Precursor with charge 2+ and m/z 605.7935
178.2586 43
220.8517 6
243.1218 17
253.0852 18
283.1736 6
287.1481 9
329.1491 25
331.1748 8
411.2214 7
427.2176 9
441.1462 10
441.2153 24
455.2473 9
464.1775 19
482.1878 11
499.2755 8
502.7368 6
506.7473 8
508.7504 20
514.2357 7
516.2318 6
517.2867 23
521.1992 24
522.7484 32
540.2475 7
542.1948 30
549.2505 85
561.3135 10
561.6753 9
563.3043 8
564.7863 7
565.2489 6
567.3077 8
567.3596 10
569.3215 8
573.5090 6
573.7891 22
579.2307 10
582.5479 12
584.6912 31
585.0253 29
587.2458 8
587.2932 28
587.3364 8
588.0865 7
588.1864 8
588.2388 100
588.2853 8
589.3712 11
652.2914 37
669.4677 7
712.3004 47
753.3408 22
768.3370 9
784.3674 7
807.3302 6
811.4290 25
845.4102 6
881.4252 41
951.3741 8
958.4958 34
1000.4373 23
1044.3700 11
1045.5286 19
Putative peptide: LPSERLDFSM(ox), confident, 99%
Mods: oxidation on M10 | Chemical formula: C52H83N13O18S | Calculated mass: 1209.5700 Da | Mass error: +2.0 ppm | Share of listed intensity explained: 22% | Cleavages seen: 6 of 9 | Observed mass: 1209.572 Da
Ions assigned: y2 253.0852; b4 427.2176; y9-H2O^2 540.2475; y9^2 549.2505; prec-CH4SO^2 573.7891; y6 784.3674; b7 811.4290; b8 958.4958; y8 1000.4373; b9 1045.5286

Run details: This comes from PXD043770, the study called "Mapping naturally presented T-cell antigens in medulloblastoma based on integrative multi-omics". Organism of origin: Homo sapiens. Recorded for this sample: material: brain tumor tissue; clinical group: medulloblastoma; extract: HLA class I immunoprecipitation (W6/32). Sample preparation did not include digestion with a protease. Setup: Orbitrap Fusion Lumos, CID.